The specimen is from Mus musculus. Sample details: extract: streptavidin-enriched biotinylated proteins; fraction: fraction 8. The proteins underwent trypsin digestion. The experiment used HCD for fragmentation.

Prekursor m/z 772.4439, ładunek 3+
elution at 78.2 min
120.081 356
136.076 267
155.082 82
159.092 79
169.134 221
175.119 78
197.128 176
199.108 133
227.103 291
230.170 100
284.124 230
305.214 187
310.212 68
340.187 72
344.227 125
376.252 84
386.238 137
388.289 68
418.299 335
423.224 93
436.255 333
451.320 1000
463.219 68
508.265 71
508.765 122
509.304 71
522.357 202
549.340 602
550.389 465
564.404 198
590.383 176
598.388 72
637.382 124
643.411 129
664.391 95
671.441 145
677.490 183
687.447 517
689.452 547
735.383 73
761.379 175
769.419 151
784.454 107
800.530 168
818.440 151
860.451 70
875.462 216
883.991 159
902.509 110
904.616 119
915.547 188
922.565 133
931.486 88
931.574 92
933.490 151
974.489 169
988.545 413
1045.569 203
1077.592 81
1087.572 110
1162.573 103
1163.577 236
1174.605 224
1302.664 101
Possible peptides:
1. [+304.2071]-MIPGDGIGPELMLHVK[+304.2071]	confident
Modifications: a TMTpro tag on the N-terminus and a TMTpro tag on K16 | Monoisotopic mass: 2314.3038 Da | Bonds covered: 11 of 15 | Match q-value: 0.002 | Species: Mus musculus | Order taken from the database: P3-D5, P9-L11
Peaks accounted for: 451.320 y1, 550.389 y2, 687.447 y3, 344.227 y3^2+, 800.530 y4, 931.574 y5, 664.391 y9^2+, 883.991 y14^2+, 436.255 b1, 549.340 b2, 818.440 b5, 875.462 b6, 988.545 b7, 1045.569 b8, 284.124 internal GPE, 340.187 internal PEL, 305.214 whole tag